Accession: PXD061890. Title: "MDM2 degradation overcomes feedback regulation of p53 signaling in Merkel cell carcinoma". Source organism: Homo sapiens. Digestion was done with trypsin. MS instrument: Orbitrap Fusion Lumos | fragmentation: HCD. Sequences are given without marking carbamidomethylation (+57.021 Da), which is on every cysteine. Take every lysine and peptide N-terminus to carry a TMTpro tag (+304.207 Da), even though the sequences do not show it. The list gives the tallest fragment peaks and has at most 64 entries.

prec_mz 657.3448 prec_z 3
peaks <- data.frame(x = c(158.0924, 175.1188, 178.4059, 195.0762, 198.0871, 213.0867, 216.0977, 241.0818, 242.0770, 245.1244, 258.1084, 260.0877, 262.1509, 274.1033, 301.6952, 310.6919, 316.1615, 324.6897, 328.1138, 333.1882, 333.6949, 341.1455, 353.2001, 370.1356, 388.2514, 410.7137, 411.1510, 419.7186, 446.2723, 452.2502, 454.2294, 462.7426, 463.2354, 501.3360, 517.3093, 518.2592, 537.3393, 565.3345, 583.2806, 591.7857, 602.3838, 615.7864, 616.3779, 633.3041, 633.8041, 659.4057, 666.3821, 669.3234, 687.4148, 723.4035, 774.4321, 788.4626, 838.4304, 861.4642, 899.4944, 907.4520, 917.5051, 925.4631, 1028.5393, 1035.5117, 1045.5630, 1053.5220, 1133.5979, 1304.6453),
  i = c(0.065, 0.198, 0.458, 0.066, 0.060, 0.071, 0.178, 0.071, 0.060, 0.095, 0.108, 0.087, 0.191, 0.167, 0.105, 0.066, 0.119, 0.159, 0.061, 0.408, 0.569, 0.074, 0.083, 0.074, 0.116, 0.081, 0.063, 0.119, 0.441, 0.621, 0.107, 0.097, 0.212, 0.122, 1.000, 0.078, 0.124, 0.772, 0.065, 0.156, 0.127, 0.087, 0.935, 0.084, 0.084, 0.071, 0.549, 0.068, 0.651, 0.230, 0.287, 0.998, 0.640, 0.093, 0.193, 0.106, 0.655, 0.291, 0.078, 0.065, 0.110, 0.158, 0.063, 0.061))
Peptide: M(ox)ITGDSQETAVAIASR [99%]
Modified residues: oxidation on M1; Calculated monoisotopic mass: 1969.0111 Da; Mass error: +0.7 ppm; Bonds covered: 15 of 15; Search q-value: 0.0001; From protein: Calcium-transporting ATPase type 2C member 1 (ATP2C1, P98194); Location: 568-583; Measured neutral mass: 1969.013 Da
Fragment annotation:
ion	m/z
y1-NH3	158.0924
y1	175.1188
internal SQ-H2O	198.0871
internal SQ	216.0977
internal GDS-H2O	242.0770
y2-NH3	245.1244
internal QE	258.1084
internal GDS	260.0877
y2	262.1509
internal TGD	274.1033
y3-NH3	316.1615
y3	333.1882
y4	446.2723
b1	452.2502
b2-CH4SO	501.3360
y5	517.3093
a2	537.3393
b2	565.3345
b3-CH4SO	602.3838
y6	616.3779
b4-CH4SO	659.4057
b3	666.3821
y7	687.4148
b4	723.4035
b5-CH4SO	774.4321
y8	788.4626
b5	838.4304
b6-CH4SO	861.4642
y9-H2O	899.4944
b6-H2O	907.4520
y9	917.5051
b6	925.4631
y10-NH3	1028.5393
b7-H2O	1035.5117
y10	1045.5630
b7	1053.5220
y13	1304.6453